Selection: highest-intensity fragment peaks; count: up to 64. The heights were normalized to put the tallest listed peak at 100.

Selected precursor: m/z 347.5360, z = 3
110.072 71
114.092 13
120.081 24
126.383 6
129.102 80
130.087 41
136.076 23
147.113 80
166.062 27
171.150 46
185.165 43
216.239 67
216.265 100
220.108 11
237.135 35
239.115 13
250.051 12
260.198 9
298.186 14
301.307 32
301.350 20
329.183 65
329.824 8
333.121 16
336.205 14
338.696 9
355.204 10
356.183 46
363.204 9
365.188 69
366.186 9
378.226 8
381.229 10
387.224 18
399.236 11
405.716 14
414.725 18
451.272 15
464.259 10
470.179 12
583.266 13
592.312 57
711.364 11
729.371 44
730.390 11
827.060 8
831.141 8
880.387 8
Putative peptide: IVVHTQCIK
Estimated confidence: confident
Other contenders: none
Modified residues: none; Formula: C46H81N13O12S; Theoretical neutral mass: 1039.5848 Da; Precursor error: +1.3 ppm; Share of listed intensity explained: 53%; Protein match: Diacylglycerol kinase zeta (Dgkz, Q80UP3); Taxon: Mus musculus; Order taken from the database: T5-Q6
Annotation:
147.113,y1
129.102,y1-H2O
110.072,Imm-H
365.188,y6(2+)
592.312,y5
356.183,y6-H2O(2+)
729.371,y6
185.165,a2
130.087,y1-NH3
237.135,internal VH
414.725,y7(2+)
333.121,internal TQC
336.205,internal VVH
405.716,y7-H2O(2+)
239.115,internal HT
470.179,internal HTQC
711.364,y6-H2O
464.259,y8(2+)
363.204,y3
260.198,y2

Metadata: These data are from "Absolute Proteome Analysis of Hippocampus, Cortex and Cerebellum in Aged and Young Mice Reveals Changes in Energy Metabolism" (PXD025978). The sample comes from Mus musculus. The sample: strain: C57BL/10J; extract: SDS lysate, MED FASP LysC and trypsin digest. Digest: trypsin. Instrument = Q Exactive HF; fragmentation = HCD.